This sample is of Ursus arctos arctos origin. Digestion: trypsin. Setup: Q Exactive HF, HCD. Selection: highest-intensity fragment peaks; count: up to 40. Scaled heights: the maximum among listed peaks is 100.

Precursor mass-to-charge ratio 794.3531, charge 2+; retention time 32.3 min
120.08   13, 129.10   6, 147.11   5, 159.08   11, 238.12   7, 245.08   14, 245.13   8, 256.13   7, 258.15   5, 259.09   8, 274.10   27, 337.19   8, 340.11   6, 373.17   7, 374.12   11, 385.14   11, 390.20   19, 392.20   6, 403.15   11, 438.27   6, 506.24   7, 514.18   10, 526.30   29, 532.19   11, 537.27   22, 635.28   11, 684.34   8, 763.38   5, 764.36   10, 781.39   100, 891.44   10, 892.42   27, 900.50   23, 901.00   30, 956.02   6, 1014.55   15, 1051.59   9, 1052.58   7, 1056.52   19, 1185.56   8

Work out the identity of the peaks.
147.11 -> y1 +K | 390.20 -> y3 +NE | 537.27 -> y4 +F | 684.34 -> y5 +F | 781.39 -> y6 +P | 1056.52 -> y8 +FQ | 1185.56 -> y9 +E | 159.08 -> b2 +TG | 274.10 -> b3 +D | 403.15 -> b4 +E | 532.19 -> b5 +E | 129.10 -> y1-H2O | 258.15 -> y2-H2O | 373.17 -> y3-NH3 | 763.38 -> y6-H2O | 764.36 -> y6-NH3 | 891.44 -> y7-H2O | 892.42 -> y7-NH3 | 385.14 -> b4-H2O | 514.18 -> b5-H2O | 245.08 -> int DE | 245.13 -> int PF | 374.12 -> int DEE | 392.20 -> int PFF | 506.24 -> int PFFN | 635.28 -> int PFFNE | 120.08 -> immonium F

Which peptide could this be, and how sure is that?
1. TGDEEFQPFFNEK [0.99]

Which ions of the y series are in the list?
y1, y3, y4, y5, y6, y8 and y9.

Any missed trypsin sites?
None present.